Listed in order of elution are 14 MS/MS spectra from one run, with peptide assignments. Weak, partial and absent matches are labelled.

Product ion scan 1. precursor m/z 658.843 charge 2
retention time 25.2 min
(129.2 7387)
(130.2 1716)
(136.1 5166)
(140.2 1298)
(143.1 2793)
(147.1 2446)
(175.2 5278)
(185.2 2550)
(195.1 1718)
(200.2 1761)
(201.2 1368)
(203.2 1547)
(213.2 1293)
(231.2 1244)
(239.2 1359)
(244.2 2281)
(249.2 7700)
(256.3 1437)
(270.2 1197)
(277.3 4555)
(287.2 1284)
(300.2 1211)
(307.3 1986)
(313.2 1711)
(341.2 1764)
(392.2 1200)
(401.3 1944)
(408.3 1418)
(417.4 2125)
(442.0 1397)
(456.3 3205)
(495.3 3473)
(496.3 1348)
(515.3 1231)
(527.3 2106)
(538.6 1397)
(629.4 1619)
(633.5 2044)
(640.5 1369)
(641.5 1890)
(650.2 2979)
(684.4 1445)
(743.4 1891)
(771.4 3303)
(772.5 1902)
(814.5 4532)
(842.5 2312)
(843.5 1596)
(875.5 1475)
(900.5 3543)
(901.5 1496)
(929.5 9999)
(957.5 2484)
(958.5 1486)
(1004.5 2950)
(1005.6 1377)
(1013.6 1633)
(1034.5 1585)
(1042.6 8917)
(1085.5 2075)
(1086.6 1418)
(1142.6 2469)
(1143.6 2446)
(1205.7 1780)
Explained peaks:
175.2: y1+
900.5: b7+
771.4: b6+
650.2: prec-H2O++
1142.6: b9+
417.4: y3+
527.3: a4+
633.5: y5+
772.5: b6+ iso1
743.4: a6+
1013.6: b8+
901.5: b7+ iso1
875.5: y7+
684.4: b5+
256.3: b2+
239.2: b2-NH3+
287.2: y2-NH3+
Peptide candidates:
* VRE[+57.0215]LESEIER (prob. 20%)
* [+57.0215]-VRELESEIER (prob. 20%)
Localization is not certain.

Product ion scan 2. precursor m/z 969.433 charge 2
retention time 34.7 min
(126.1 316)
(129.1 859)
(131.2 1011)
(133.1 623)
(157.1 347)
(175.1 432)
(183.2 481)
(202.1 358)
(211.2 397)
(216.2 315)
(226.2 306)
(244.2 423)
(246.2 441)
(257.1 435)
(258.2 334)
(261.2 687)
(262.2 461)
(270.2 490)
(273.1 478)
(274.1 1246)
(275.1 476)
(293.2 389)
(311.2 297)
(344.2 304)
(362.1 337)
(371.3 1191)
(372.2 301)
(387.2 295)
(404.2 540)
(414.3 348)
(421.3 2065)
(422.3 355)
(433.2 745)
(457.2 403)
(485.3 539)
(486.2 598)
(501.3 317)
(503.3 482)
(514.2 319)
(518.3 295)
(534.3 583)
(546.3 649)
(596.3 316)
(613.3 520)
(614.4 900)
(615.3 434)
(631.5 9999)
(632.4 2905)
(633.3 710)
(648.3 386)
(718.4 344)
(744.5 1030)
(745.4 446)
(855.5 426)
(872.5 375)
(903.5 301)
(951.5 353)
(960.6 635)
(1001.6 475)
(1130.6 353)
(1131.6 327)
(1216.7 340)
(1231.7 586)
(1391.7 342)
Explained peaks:
631.5: y5+
632.4: y5+ iso1
421.3: y3+
274.1: b2+
744.5: y6+
614.4: y5-NH3+
129.1: y1-H2O+
261.2: y2+
546.3: b5+
1231.7: y10+
534.3: y4+
404.2: y3-NH3+
613.3: y5-H2O+
1001.6: y8+
745.4: y6+ iso1
246.2: a2+
615.3: y5-NH3+ iso1
855.5: y7-NH3+
244.2: y2-NH3+
457.2: b4-H2O+
872.5: y7+
422.3: y3+ iso1
1130.6: y9+
1391.7: y11+
501.3: y8++
518.3: a5+
Peptide candidates:
* LC[+57.0215]SNAC[+57.0215]TEEQIPLC[+57.0215]NK as its M+1 isotope (prob. 99%)
From protein: UPAR/Ly6 domain-containing protein (A0A913WUV1)

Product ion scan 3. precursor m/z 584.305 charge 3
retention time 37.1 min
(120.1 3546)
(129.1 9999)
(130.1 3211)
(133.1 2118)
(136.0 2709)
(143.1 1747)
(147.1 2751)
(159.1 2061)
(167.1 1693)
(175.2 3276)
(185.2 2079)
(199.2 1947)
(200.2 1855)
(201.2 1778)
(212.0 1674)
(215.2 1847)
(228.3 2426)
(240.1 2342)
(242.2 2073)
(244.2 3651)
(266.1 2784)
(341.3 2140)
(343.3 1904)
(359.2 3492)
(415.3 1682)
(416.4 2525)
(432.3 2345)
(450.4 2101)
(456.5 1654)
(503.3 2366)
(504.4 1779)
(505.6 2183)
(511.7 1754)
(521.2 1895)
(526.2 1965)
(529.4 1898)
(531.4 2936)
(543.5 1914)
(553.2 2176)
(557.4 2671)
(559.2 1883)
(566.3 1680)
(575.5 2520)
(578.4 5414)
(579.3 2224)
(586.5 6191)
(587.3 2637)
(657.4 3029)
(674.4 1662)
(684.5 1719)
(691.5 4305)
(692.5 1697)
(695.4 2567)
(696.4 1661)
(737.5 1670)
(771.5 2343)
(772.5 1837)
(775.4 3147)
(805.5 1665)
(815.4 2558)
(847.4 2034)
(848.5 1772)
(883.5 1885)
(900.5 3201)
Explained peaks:
129.1: b1+
586.5: y5+
578.4: b5+
691.5: b6+
175.2: y1+
900.5: y8+
657.4: y6+
266.1: b2+
416.4: y3+
432.3: b4-H2O+
771.5: y7+
579.3: b5+ iso1
529.4: y4+
883.5: y8-NH3+
692.5: b6+ iso1
Peptide candidates:
* [+57.0215]-AHIAQLC[+57.0215]ENAGLLQR (prob. 75%)
* AH[+57.0215]IAQLC[+57.0215]ENAGLLQR (prob. 10%)
Localization is not certain.
From protein: Clathrin heavy chain (A0A913Y4L1)

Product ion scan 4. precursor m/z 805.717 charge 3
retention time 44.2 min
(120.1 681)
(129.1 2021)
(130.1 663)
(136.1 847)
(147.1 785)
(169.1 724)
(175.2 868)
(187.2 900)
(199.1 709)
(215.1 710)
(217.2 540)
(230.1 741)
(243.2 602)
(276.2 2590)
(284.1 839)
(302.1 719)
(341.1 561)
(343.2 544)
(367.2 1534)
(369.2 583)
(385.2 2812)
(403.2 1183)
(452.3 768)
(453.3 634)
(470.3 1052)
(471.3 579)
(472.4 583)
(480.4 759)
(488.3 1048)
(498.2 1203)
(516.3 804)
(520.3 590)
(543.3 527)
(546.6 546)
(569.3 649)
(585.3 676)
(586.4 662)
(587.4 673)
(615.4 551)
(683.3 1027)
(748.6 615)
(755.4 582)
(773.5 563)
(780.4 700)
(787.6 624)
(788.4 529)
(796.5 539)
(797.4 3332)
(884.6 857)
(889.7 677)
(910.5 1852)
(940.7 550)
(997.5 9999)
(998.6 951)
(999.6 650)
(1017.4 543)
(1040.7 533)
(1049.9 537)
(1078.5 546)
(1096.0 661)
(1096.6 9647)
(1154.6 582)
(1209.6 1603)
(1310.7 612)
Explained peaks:
997.5: y9+
129.1: y1-H2O+
998.6: y9+ iso1
884.6: y8+
147.1: y1+
755.4: y7+
1017.4: b9+
543.3: y5-H2O+
Peptide candidates:
* GDSRLTEEEADTILEGHEDVAK as its M+1 isotope (prob. 70%)

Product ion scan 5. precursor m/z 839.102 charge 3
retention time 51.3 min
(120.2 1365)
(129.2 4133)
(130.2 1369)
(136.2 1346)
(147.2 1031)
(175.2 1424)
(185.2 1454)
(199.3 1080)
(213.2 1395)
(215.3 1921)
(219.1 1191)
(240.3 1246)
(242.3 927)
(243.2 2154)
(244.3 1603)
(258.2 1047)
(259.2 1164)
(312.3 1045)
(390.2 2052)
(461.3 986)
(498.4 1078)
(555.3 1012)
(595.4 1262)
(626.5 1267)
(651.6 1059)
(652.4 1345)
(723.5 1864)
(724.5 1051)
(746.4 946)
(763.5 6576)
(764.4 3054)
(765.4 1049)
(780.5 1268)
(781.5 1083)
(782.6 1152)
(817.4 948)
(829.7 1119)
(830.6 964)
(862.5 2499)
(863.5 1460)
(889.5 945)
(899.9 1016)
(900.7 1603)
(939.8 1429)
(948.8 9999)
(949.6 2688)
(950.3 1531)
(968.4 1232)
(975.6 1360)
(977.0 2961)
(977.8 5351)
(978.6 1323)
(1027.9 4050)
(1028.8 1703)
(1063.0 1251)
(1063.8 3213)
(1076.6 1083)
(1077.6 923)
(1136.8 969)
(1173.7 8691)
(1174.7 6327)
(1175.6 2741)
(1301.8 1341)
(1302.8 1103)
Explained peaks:
948.8: y18++
1173.7: y11+
763.5: y7+
1174.7: y11+ iso1
1027.9: y20++
764.4: y7+ iso1
977.0: y19++
862.5: y8+
243.2: b2+
390.2: b3+
863.5: y8+ iso1
175.2: y1+
120.2: F immonium
975.6: y9+
1301.8: y12+
1302.8: y12+ iso1
1076.6: y10+
651.6: y12++
461.3: b4+
1136.8: y22++
746.4: y7-NH3+
Peptide candidates:
* LEM[+15.9949]ATGPPGTLEKPTIVPSAFGER as its M+1 isotope (prob. 99%)
From protein: Uncharacterized protein (A0A913YB59)

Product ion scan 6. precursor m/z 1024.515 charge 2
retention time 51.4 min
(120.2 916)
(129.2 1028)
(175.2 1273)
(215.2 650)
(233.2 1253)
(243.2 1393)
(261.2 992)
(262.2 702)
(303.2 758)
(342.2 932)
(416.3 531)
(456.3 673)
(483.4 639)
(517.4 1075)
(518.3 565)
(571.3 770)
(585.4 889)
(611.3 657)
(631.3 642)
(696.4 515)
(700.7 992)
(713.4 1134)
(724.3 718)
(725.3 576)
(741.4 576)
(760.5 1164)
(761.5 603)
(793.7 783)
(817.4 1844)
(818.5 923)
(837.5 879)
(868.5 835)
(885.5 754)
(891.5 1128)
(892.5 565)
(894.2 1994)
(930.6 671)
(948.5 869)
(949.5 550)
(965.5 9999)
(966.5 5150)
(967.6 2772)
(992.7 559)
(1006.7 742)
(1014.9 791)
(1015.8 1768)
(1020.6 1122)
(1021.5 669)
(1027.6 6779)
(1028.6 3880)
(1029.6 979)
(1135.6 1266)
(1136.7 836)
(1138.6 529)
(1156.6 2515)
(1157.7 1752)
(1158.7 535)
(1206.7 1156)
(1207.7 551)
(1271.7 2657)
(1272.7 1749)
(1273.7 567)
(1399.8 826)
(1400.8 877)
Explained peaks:
1027.6: y9+
1028.6: y9+ iso1
1271.7: y11+
1156.6: y10+
894.2: y16++
817.4: y7+
1157.7: y10+ iso1
1272.7: y11+ iso1
243.2: b2-H2O+
175.2: y1+
233.2: a2+
760.5: y6+
891.5: b8+
1020.6: b9+
517.4: y4+
261.2: b2+
700.7: y12++
818.5: y7+ iso1
120.2: F immonium
1400.8: y12+ iso1
1399.8: y12+
793.7: y14++
303.2: y2+
930.6: y8+
1021.5: b9+ iso1
631.3: b6-NH3+
761.5: y6+ iso1
892.5: b8+ iso1
416.3: y3+
1138.6: y10-H2O+
Peptide candidates:
* LFNSGEKDEPLGGWTIQR as its M+1 isotope (prob. 99%)
From protein: Lamin (A0A913XHC1)

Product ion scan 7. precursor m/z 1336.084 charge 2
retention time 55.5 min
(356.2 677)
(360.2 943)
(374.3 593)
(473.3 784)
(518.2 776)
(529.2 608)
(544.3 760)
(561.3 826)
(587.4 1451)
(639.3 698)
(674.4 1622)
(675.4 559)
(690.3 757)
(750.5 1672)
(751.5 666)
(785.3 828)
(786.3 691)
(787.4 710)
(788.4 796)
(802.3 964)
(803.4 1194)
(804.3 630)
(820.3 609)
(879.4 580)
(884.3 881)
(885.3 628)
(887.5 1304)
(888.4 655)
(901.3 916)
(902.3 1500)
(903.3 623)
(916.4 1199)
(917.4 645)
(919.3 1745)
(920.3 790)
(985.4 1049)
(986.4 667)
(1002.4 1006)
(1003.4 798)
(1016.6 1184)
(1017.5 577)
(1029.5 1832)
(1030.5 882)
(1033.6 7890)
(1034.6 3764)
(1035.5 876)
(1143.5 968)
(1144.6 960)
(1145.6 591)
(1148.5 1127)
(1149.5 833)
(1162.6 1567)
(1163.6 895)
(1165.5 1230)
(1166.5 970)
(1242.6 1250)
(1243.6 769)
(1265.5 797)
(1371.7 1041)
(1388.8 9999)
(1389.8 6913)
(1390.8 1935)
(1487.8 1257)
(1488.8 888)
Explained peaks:
1388.8: y12+
1033.6: y9+
1389.8: y12+ iso1
1034.6: y9+ iso1
919.3: b9+
750.5: y6+
1162.6: y10+
902.3: b9-NH3+
587.4: y5+
1487.8: y13+
1165.5: b11-H2O+
803.4: b8-NH3+
1016.6: y9-NH3+
1371.7: y12-NH3+
1002.4: b10-H2O+
802.3: b8-H2O+
360.2: y3+
901.3: b9-H2O+
1163.6: y10+ iso1
1488.8: y13+ iso1
1265.5: b12-NH3+
920.3: b9+ iso1
473.3: y4+
518.2: a6+
751.5: y6+ iso1
804.3: b8-NH3+ iso1
903.3: b9-NH3+ iso1
820.3: b8+
529.2: b6-NH3+
374.3: a4+
879.4: y7+
1017.5: y9-NH3+ iso1
Peptide candidates:
* DNGDGSC[+57.0215]NVTYVPEEPGEYNINVK as its M+1 isotope (prob. 90%)
From protein: Calponin-homology (CH) domain-containing protein (A0A913WYH0)

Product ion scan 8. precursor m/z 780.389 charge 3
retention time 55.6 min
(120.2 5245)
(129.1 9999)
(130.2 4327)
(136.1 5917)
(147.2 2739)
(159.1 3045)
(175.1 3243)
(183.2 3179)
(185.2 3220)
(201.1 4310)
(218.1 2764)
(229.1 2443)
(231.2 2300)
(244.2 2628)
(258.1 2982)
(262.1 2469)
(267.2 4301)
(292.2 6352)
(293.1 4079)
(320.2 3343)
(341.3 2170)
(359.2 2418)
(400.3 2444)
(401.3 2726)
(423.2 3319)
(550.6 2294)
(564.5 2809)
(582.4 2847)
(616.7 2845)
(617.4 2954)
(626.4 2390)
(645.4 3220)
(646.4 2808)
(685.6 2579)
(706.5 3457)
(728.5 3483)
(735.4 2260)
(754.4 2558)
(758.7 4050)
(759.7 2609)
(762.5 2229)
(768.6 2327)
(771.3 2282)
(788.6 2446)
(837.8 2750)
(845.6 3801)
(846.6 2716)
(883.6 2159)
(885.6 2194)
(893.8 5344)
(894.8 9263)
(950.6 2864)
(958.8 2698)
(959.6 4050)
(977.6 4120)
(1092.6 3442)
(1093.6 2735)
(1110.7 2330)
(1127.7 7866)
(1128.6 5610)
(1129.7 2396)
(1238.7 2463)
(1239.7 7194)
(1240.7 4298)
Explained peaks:
1127.7: y10+
136.1: Y immonium
1128.6: y10+ iso1
893.8: y16++
120.2: F immonium
267.2: a2+
845.6: y15++
728.5: b12++
423.2: b3+
175.1: y1+
564.5: y10++
958.8: y17++
754.4: y7+
359.2: y3+
626.4: y6+
1110.7: y10-NH3+
885.6: b15++
341.3: y3-H2O+
883.6: y8+
Peptide candidates:
* M[+15.9949]FQEPATINYPFEKGPLSPR as its M+1 isotope (prob. 99%)
From protein: 4Fe-4S ferredoxin-type domain-containing protein (A0A913Y3R6)

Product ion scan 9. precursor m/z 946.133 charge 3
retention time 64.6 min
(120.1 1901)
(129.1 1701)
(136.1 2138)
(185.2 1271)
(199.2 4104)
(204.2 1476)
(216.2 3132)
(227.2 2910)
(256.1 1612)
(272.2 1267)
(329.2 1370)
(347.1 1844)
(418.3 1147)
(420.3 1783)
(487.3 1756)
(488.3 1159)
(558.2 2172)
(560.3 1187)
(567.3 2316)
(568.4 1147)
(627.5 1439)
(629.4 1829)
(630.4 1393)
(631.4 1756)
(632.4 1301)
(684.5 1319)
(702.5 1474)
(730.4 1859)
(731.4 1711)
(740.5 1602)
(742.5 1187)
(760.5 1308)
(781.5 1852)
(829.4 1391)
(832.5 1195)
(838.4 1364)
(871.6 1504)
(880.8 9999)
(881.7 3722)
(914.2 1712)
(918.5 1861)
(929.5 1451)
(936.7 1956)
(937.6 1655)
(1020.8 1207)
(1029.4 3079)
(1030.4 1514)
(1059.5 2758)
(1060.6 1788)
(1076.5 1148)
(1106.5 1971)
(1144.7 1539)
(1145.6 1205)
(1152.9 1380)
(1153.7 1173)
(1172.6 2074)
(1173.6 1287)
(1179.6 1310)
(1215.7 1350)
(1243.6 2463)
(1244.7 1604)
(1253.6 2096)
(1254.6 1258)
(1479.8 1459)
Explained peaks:
199.2: a2+
227.2: b2+
1059.5: y9+
1243.6: y11+
567.3: y5+
136.1: Y immonium
1172.6: y10+
120.1: F immonium
730.4: y6+
1060.6: y9+ iso1
420.3: y4+
631.4: b6+
1244.7: y11+ iso1
740.5: b14++
204.2: y2+
1479.8: b14+
829.4: y7+
1152.9: y21++
1179.6: b11+
1173.6: y10+ iso1
832.5: b16++
568.4: y5+ iso1
Peptide candidates:
* ILFTGVRGDGYQGDIAIDDVYFTDGK as its M+1 isotope (prob. 99%)

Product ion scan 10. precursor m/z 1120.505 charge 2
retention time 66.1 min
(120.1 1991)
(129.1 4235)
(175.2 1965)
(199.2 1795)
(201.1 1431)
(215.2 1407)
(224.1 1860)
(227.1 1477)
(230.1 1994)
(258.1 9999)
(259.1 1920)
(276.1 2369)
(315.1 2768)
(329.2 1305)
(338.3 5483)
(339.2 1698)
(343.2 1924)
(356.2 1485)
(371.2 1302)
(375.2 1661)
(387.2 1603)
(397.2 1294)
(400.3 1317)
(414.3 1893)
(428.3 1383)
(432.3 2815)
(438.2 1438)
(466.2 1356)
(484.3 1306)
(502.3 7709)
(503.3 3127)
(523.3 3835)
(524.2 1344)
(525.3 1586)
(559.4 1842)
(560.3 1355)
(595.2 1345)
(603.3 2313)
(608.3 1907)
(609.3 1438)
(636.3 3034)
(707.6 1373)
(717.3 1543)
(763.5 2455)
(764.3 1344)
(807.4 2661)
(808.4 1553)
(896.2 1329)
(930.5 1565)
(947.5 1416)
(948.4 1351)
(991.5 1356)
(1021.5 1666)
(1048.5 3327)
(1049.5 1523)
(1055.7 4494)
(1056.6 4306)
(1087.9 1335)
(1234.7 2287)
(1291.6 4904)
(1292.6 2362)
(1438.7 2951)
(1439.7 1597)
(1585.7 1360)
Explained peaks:
338.3: y2+
1291.6: y11+
1055.7: y18++
523.3: b5-H2O+
1048.5: y8+
636.3: b6-H2O+
1438.7: y12+
1234.7: y10+
120.1: F immonium
175.2: y1+
199.2: a2+
1439.7: y12+ iso1
930.5: b8-H2O+ or y7-NH3+
717.3: y5+
1049.5: y8+ iso1
227.1: b2+
947.5: y7+
1585.7: y13+
466.2: b4-H2O+
948.4: b8+
524.2: b5-H2O+ iso1
484.3: b4+
Peptide candidates:
* EPPC[+57.0215]GLFFGSVTTEYTDYR as its M+1 isotope (prob. 99%)
From protein: Uncharacterized protein (A0A913Y8F6)

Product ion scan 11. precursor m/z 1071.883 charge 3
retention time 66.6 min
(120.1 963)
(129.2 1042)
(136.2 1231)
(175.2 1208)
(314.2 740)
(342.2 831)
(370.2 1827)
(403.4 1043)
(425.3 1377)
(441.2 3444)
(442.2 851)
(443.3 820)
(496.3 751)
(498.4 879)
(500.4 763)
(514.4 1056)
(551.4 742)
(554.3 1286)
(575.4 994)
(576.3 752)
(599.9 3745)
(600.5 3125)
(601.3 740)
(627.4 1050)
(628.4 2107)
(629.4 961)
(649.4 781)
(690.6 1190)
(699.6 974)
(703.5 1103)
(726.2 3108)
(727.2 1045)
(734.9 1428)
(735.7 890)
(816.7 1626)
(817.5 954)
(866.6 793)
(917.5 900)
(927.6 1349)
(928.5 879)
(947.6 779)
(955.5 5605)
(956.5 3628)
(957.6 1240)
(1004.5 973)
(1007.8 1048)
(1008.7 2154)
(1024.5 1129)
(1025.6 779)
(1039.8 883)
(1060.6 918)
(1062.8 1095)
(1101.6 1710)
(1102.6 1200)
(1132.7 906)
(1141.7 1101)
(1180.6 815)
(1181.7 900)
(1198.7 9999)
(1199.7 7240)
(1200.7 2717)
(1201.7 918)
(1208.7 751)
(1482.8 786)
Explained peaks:
1198.7: y11+
1199.7: y11+ iso1
955.5: b9+
599.9: y11++
956.5: b9+ iso1
628.4: b6+
1101.6: y10+
816.7: b15++
734.9: b14++
927.6: a9+
136.2: Y immonium
175.2: y1+
1102.6: y10+ iso1
703.5: y6+
403.4: y3+
129.2: a1+
575.4: y5+ or b11++
699.6: b13++
1004.5: y9+
120.1: F immonium
629.4: b6+ iso1
1132.7: b11-NH3+
1181.7: y11-NH3+
917.5: y8+
1180.6: y11-H2O+
1482.8: y14+
500.4: y4-H2O+
551.4: y10++
Peptide candidates:
* RGPVAFPTEPPFTAYVGNLPPSTIQGDLDR as its M+1 isotope (prob. 90%)

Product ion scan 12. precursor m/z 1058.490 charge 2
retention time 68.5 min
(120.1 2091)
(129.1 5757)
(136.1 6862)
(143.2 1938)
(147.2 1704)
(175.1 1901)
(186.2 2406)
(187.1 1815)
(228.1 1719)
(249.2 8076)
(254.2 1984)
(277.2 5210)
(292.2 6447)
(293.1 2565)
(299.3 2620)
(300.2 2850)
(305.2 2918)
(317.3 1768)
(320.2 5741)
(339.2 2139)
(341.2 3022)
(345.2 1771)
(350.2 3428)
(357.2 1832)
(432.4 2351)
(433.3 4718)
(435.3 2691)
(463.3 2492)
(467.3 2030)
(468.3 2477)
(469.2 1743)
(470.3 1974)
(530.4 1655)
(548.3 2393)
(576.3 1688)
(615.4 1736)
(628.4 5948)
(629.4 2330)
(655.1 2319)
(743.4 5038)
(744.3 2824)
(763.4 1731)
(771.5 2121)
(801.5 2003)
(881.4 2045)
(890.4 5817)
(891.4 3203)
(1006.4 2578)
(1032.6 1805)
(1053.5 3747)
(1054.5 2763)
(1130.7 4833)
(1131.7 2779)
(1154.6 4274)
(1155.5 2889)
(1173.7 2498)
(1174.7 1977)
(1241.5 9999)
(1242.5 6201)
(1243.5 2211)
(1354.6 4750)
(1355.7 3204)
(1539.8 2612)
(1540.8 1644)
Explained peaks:
1241.5: y10+
249.2: a2+
136.1: Y immonium
1242.5: y10+ iso1
628.4: y5+
890.4: y7+
129.1: y1-H2O+
277.2: b2+
743.4: y6+
1354.6: y11+
1154.6: y9+
1053.5: y8+
1355.7: y11+ iso1
891.4: y7+ iso1
305.2: y3+
1155.5: y9+ iso1
1054.5: y8+ iso1
435.3: a4+
1539.8: y13+
463.3: b4+
468.3: y4+
548.3: a5+
629.4: y5+ iso1
120.1: F immonium
615.4: b6-H2O+
147.2: y1+
576.3: b5+
1540.8: y13+ iso1
Peptide candidates:
* LYEGLGQLSTYFDC[+57.0215]YSAK as its M+1 isotope (prob. 99%)
From protein: Uncharacterized protein (A0A913YIJ0)

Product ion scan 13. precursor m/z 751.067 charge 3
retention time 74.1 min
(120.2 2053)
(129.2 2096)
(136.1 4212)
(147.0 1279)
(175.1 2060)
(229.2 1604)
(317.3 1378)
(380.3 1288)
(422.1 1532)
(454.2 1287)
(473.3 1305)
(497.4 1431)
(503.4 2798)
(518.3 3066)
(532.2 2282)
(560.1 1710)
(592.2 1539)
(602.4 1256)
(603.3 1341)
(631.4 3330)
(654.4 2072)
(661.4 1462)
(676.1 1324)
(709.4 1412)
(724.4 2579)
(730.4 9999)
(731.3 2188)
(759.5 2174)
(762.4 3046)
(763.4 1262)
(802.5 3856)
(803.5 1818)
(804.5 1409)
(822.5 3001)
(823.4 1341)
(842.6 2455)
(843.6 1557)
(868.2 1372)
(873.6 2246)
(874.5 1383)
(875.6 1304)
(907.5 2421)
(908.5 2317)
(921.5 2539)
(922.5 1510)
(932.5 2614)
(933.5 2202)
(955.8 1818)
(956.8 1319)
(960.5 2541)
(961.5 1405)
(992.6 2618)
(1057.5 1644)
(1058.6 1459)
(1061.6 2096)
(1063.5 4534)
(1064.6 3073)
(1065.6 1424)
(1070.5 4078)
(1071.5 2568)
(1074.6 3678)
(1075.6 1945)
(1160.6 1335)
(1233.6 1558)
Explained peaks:
1063.5: b10+
802.5: y7+
1074.6: y10+
1064.6: b10+ iso1
822.5: b7+
503.4: y4+
992.6: b9+
960.5: y9+
921.5: b8+
532.2: b10++
873.6: y8+
129.2: y1-H2O+
1075.6: y10+ iso1
803.5: y7+ iso1
922.5: b8+ iso1
709.4: b6+
961.5: y9+ iso1
317.3: y3+
823.4: b7+ iso1
147.0: y1+
602.4: y5+
Peptide candidates:
* ETLNHNIVAAINSAAEVWGIK as its M+1 isotope (prob. 99%)
From protein: Band 7 domain-containing protein (A0A913XID7)

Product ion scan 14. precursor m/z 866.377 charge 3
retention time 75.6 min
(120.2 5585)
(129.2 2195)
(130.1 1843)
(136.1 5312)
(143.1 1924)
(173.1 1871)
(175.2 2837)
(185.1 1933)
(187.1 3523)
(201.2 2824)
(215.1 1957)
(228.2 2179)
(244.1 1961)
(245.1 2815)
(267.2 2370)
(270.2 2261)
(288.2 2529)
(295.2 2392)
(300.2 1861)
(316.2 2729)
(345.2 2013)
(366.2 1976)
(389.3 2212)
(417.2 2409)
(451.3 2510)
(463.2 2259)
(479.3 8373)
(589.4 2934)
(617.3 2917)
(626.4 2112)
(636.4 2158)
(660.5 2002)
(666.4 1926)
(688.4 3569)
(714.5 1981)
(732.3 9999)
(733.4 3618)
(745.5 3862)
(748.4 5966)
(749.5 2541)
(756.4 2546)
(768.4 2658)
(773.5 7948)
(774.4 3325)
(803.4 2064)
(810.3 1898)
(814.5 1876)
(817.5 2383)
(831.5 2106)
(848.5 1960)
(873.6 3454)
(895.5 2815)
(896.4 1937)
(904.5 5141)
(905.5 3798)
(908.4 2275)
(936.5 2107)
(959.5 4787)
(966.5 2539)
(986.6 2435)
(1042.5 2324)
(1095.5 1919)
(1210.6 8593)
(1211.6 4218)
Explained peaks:
136.1: Y immonium
904.5: y8+
905.5: y8+ iso1
688.4: y6+
589.4: y5+
617.3: y11++
175.2: y1+
417.2: b4+
295.2: y5++
817.5: y7+
908.4: b8+
389.3: a4+
345.2: y3+
185.1: b2-H2O+
173.1: y3++
Peptide candidates:
* DSDVDYNVYYEESLSEVEDAVR as its M+1 isotope (prob. 85%)
From protein: Uncharacterized protein (A0A913XVT4)

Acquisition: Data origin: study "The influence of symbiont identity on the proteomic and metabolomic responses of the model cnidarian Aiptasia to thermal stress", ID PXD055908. The sample was obtained from Exaiptasia diaphana. The sample: material: host tissue fraction (symbionts removed). Proteolysis: trypsin. Instrument: Orbitrap Fusion Lumos (fragmentation by HCD). Fragment masses are of low resolution, good to about 0.5 m/z.